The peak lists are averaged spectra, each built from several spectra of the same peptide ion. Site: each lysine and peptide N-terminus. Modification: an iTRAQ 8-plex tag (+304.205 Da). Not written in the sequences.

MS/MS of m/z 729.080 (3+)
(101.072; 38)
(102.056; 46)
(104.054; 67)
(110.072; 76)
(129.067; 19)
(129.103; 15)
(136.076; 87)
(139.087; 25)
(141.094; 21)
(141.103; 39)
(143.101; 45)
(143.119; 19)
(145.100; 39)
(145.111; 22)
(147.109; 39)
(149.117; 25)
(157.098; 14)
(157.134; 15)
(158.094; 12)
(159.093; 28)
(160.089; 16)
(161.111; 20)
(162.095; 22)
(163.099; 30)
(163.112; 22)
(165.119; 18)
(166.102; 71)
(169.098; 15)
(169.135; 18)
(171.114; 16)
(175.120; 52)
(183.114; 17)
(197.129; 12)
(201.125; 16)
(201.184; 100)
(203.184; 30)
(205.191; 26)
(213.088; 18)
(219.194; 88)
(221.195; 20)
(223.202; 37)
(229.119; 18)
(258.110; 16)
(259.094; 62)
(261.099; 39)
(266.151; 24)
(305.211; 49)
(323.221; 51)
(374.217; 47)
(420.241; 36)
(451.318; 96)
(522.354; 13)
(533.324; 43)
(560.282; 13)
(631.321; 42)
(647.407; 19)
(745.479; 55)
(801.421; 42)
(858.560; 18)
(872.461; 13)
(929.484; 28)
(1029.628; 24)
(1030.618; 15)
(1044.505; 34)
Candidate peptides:
1) DLIVIGGGINGAGIAADAAGR (confidence 0.99)
Chemical formula: C87[13C]7H161N28[15N]O30
Explained intensity: 23%
Cleavages seen: 12 of 20
Residues the ladder does not order: I3-V4, I9-N10, G13-I14, A16-D17, A18-G20
What each peak is:
(101.072; 38) <?>
(102.056; 46) <?>
(104.054; 67) <?>
(110.072; 76) <?>
(129.067; 19) <?>
(129.103; 15) <?>
(136.076; 87) <?>
(139.087; 25) <?>
(141.094; 21) <?>
(141.103; 39) <?>
(143.101; 45) <?>
(143.119; 19) <?>
(145.100; 39) <?>
(145.111; 22) <?>
(147.109; 39) <?>
(149.117; 25) <?>
(157.098; 14) <?>
(157.134; 15) <?>
(158.094; 12) <y(1)-NH3>
(159.093; 28) <?>
(160.089; 16) <?>
(161.111; 20) <?>
(162.095; 22) <?>
(163.099; 30) <?>
(163.112; 22) <?>
(165.119; 18) <?>
(166.102; 71) <?>
(169.098; 15) <?>
(169.135; 18) <?>
(171.114; 16) <?>
(175.120; 52) <y(1)>
(183.114; 17) <?>
(197.129; 12) <?>
(201.125; 16) <?>
(201.184; 100) <?>
(203.184; 30) <?>
(205.191; 26) <?>
(213.088; 18) <?>
(219.194; 88) <?>
(221.195; 20) <?>
(223.202; 37) <?>
(229.119; 18) <?>
(258.110; 16) <?>
(259.094; 62) <?>
(261.099; 39) <?>
(266.151; 24) <?>
(305.211; 49) <whole tag>
(323.221; 51) <?>
(374.217; 47) <y(4)>
(420.241; 36) <b(1)>
(451.318; 96) <?>
(522.354; 13) <?>
(533.324; 43) <b(2)>
(560.282; 13) <y(6)>
(631.321; 42) <y(7)>
(647.407; 19) <?>
(745.479; 55) <b(4)>
(801.421; 42) <y(9)>
(858.560; 18) <b(5)>
(872.461; 13) <y(10)>
(929.484; 28) <y(11)>
(1029.628; 24) <b(8)>
(1030.618; 15) <b(8) isotope>
(1044.505; 34) <?>

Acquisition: The sample was taken from Escherichia coli. The experiment used HCD for fragmentation.